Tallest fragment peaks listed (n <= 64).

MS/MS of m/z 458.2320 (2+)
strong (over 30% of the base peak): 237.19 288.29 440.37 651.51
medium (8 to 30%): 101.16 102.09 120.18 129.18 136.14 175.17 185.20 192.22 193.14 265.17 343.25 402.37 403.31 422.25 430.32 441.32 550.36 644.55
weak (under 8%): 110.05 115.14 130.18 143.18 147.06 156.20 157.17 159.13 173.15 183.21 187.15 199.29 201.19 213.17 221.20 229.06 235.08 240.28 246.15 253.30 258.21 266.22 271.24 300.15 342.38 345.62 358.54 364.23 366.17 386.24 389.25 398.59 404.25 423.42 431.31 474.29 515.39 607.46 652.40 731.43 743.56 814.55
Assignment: TYTFDLR, 0.99
Modifications: none; Elemental formula: C42H62N10O13; Intensity explained: 50%; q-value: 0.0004; Observed mass: 914.449 Da
Ions assigned: 175.17 [y1], 288.29 [y2], 403.31 [y3], 550.36 [y4], 651.51 [y5], 814.55 [y6], 265.17 [b2], 366.17 [b3], 271.24 [y2-NH3], 386.24 [y3-NH3], 237.19 [a2], 120.18 [imm. F], 136.14 [imm. Y], 652.40 [y5 M+1]

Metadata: Proteins were subjected to digestion with trypsin. Note that fragmentation was by HCD. MS2 resolution: low (0.5 m/z tolerance).